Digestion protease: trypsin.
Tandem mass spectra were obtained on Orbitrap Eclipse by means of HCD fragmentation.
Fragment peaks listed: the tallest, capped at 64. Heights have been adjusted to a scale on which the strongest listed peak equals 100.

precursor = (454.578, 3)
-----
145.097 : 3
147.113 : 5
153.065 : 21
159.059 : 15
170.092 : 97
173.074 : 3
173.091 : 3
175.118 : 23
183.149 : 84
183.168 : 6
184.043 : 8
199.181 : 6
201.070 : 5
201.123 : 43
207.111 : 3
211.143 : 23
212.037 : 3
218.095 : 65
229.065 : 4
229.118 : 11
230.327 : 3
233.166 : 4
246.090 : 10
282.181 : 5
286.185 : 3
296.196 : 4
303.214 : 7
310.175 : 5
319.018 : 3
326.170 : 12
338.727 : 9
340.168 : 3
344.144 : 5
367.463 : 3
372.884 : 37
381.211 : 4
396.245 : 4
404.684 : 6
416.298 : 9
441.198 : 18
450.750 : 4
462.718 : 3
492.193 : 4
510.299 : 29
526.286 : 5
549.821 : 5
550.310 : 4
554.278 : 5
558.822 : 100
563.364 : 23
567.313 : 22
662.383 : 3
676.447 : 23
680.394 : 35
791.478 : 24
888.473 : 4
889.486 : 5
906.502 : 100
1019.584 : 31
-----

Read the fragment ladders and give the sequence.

Precursor record: m/z 454.578 | charge 3+ | neutral mass 1360.712 Da.

y series read C-terminus first; origin at water plus a proton (19.018):
y1 175.118: +156.100 = R
y2 303.214: +128.096 = K
y3 416.298: +113.084 = L/I
y4 563.364: +147.066 = F
y5 676.447: +113.083 = L/I
y6 791.478: +115.031 = D
y7 906.502: +115.024 = D
y8 1019.584: +113.082 = L/I
End of the y ladder to MH+: 342.14 = residues left unassigned

These singly charged ions give only part of the sequence: [342.14]LDDLFLKR. Mass does not tell L from I, so L stands for either.

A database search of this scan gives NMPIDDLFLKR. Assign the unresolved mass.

342.14 = NMP (calculated 342.136)
The whole peptide comes to 1360.717 Da, against 1360.712 measured.

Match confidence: 99%
Assignments: y9++ = 558.822; y7 = 906.502; internal PI-CO = 183.149; a2 = 218.095; internal ID-CO = 201.123; y9+++ = 372.884; y8 = 1019.584; y8++ = 510.299; y6 = 791.478; internal PI = 211.143; y5 = 676.447; y4 = 563.364; y1 = 175.118; internal PIDD = 441.198; internal PID = 326.170; internal ID = 229.118; b2 = 246.090; y3 = 416.298; y5++ = 338.727; y2 = 303.214; internal IDD = 344.144; internal PIDDL = 554.278; y7-NH3 = 889.486; y9-H2O++ = 549.821; y6++ = 396.245; b2-NH3 = 229.065; y9-NH3++ = 550.310; y2-NH3 = 286.185